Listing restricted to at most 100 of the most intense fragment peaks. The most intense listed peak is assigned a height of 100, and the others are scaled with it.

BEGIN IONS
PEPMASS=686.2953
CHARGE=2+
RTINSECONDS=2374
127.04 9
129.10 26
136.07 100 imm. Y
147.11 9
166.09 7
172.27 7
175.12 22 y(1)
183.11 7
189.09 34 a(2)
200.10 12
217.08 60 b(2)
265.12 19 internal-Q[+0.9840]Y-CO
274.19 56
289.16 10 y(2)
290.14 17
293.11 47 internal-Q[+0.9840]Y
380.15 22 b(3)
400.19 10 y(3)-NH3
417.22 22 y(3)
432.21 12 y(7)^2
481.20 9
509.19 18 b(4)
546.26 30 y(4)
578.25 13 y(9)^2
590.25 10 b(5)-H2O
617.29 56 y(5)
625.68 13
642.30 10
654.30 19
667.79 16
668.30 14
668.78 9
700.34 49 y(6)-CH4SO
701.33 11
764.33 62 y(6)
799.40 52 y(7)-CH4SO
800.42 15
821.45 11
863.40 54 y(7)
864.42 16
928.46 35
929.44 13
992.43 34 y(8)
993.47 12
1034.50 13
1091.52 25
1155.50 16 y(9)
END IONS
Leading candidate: SQ[+0.9840]YEVM[+15.9949]AEQNR
Certainty: firm, 98%
Not ruled out: none
PTMs: deamidation on Q2 and oxidation on M6
Elemental formula: C55H86N16O23S
Bond coverage: 9 of 10
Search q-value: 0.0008
Taxon: Homo sapiens

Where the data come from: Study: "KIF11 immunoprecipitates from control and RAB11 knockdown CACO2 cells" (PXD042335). The sample was prepared from Homo sapiens. Recorded for this sample: strain: Caco2; material: cell lysate immunoprecipitate. The proteins underwent trypsin digestion. Run on Q Exactive HF, fragmented with HCD.